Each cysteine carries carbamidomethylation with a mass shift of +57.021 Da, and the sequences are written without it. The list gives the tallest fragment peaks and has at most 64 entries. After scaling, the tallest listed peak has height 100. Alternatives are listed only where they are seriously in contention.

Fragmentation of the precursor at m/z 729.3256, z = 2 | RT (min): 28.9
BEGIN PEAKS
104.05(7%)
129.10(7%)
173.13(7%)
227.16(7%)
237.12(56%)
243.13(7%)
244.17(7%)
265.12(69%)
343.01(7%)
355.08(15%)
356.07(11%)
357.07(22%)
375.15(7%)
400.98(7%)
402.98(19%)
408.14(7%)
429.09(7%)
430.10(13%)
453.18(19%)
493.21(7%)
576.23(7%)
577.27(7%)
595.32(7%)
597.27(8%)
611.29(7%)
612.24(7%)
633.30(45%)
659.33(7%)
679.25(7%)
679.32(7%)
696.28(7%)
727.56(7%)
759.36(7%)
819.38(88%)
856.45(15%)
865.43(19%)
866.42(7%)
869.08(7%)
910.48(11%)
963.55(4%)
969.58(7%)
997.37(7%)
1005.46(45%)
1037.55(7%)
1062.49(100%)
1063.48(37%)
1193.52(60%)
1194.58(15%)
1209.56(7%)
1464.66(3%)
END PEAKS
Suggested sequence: TYMGWWGSMGGPK, fairly high, 90%
PTMs: none | Formula: C67H92N16O17S2 | Calculated mass: 1456.6268 Da | Error: +6.8 ppm | Explained intensity: 58% | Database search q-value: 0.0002 | Neutral mass: 1456.637 Da | Order not fixed by the main ion series: T1-Y2, G7-G11, P12-K13
What each peak is: 104.05 is imm(M), 129.10 is y1-H2O, 237.12 is a2, 244.17 is y2, 265.12 is b2, 375.15 is int. MGW, 453.18 is b4, 597.27 is y11++, 633.30 is y7, 819.38 is y8, 1005.46 is y9, 1062.49 is y10, 1193.52 is y11

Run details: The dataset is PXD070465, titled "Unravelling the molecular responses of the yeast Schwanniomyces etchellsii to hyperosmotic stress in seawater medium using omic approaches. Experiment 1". Cells lysed, protein cleaned on 1D SDS-PAGE gel, trypsin digestion; nanoLC C18, 45 min gradient, TripleTOF 6600plus in SWATH mode, spectral library from gel slices. Sample details: organism: Schwanniomyces etchellsii; strain: CECT 11406; material: yeast cells. Proteolysis: trypsin. Acquisition instrument: TripleTOF 6600+.